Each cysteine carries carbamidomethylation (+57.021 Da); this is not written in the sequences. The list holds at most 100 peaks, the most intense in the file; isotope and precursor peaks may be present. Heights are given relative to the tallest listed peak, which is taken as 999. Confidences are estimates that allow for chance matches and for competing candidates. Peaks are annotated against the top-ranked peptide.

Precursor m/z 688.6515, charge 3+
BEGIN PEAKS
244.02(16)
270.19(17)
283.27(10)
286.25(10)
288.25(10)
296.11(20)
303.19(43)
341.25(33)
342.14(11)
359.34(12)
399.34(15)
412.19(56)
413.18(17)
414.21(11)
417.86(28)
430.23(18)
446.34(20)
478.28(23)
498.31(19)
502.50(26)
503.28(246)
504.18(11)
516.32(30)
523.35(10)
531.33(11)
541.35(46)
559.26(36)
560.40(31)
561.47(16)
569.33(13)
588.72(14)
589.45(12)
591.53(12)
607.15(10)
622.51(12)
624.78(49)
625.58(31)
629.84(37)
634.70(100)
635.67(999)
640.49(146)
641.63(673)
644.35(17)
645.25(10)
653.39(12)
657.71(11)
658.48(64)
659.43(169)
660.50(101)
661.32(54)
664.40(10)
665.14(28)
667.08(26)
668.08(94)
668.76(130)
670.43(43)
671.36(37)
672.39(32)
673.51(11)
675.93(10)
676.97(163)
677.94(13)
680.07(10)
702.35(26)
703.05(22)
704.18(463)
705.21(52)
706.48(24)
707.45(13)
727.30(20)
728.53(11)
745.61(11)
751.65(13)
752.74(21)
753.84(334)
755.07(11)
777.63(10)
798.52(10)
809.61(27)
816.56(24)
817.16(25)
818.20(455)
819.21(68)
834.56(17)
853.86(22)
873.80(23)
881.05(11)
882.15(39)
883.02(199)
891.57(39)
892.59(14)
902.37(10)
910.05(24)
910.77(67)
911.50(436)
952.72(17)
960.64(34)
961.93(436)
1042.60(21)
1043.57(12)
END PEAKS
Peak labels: y2 = 341.25, y3 = 478.28, y5 = 706.48, y8 = 891.57, y11 2+ = 624.78, y13 2+ = 704.18, y14 2+ = 753.84, y15 2+ = 818.20, y18 2+ = 961.93, y18 3+ = 641.63, b6 = 559.26, b7 = 658.48, b5-H2O = 412.19, b7-H2O = 640.49, b5-H2O 13C = 413.18, y5 13C = 707.45, y8 13C = 892.59
Proposed peptide: AATGEEVSAEDLGGADLHCR(+6.02) - firm, 99%
Mods: a heavy SILAC label on R20; Theoretical neutral mass: 2062.9321 Da; Precursor error: +0.3 ppm; Explained intensity: 41%; Cleavages seen: 9 of 19; Protein: Methylcrotonoyl-CoA carboxylase beta chain, mitochondrial (MCCC2, Q9HCC0); Position in protein: 249-268; Neutral mass: 2062.933 Da; Residues the ladder does not order: T3-E5, S8-A9, E10-L12, G13-A15, D16-L17, C19-R20

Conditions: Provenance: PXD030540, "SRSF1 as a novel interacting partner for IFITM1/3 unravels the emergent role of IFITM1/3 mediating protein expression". Species: Homo sapiens. Sample details: strain: SiHa; material: cell lysate streptavidin pull-down eluate; time: 24 h after transfection; extract: streptavidin affinity purification; silac mix: SBP-IFITM1 pull-down vs SBP-empty vector pull-down. The protein sample was treated with trypsin for digestion. Fragmentation: CID; instrument: LTQ Orbitrap Elite. Fragment masses are of low resolution, good to about 0.5 m/z.